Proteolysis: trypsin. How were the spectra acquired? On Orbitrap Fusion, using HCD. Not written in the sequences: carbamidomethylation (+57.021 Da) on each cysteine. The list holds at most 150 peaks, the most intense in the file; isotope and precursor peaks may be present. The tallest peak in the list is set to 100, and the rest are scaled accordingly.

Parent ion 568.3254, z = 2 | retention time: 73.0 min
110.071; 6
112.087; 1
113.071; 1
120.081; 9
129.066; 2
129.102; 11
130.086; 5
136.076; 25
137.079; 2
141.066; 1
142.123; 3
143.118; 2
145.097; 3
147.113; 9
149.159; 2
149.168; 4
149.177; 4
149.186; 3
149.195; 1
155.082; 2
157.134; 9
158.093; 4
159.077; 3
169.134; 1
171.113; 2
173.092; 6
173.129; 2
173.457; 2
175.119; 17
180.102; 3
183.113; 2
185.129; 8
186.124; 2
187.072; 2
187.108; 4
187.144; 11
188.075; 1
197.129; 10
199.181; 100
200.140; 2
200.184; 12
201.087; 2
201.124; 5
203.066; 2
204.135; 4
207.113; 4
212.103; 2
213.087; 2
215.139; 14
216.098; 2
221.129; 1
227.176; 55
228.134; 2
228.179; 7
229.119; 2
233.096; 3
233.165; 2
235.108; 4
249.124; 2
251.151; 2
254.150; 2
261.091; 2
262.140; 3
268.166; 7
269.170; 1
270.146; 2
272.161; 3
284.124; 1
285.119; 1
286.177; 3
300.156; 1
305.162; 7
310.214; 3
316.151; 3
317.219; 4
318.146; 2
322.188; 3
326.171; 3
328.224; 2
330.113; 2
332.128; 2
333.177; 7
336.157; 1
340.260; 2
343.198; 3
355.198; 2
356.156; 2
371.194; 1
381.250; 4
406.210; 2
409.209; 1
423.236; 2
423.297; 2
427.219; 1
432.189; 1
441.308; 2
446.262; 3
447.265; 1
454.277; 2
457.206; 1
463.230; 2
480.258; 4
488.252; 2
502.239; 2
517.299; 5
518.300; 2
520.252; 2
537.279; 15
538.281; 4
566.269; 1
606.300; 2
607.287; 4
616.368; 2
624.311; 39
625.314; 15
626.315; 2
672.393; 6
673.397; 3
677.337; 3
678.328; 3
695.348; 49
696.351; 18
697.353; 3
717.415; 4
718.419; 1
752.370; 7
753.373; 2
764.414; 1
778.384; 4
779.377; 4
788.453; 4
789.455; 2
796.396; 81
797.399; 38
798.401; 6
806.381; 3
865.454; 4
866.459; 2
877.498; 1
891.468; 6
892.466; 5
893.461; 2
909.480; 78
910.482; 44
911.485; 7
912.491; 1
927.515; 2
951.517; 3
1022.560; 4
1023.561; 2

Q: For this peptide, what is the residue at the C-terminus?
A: Arginine, symbol R.

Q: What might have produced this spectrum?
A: LIITASGGTFR - 99%

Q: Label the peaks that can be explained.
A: 175.119 y1 +R, 322.188 y2 +F, 423.236 y3 +T, 480.258 y4 +G, 537.279 y5 +G, 624.311 y6 +S, 695.348 y7 +A, 796.396 y8 +T, 909.480 y9 +I, 1022.560 y10 +I, 227.176 b2 +LI, 340.260 b3 +I, 441.308 b4 +T, 158.093 y1-NH3, 305.162 y2-NH3, 406.210 y3-NH3, 463.230 y4-NH3, 520.252 y5-NH3, 606.300 y6-H2O, 607.287 y6-NH3, 677.337 y7-H2O, 678.328 y7-NH3, 778.384 y8-H2O, 779.377 y8-NH3, 891.468 y9-H2O, 423.297 b4-H2O, 199.181 a2, 141.066 internal AS-H2O, 145.097 internal TA-CO, 155.082 internal TA-H2O, 159.077 internal AS, 173.092 internal TA, 187.144 internal IT-CO, 197.129 internal IT-H2O, 215.139 internal IT, 216.098 internal ASG, 221.129 internal TF-CO, 249.124 internal TF, 268.166 internal ITA-H2O, 286.177 internal ITA, 310.214 internal IIT-H2O, 328.224 internal IIT, 112.087 R-NH3 immonium, 120.081 F immonium, 200.184 a2 iso1, 228.179 b2 iso1, 269.170 internal ITA-H2O iso1, 538.281 y5 iso1, 625.314 y6 iso1, 626.315 y6 iso2, 696.351 y7 iso1, 697.353 y7 iso2, 797.399 y8 iso1, 798.401 y8 iso2, 892.466 y9-H2O iso1, 893.461 y9-H2O iso2, 910.482 y9 iso1, 911.485 y9 iso2, 912.491 y9 iso3, 1023.561 y10 iso1

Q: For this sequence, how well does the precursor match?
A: The theoretical value, m/z 568.3271, yields a relative error of -3.0 ppm.

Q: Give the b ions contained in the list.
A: b2, b3 and b4.

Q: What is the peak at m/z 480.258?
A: m/z 480.258 represents y4, namely the last 4 residues (GTFR), charge 1+.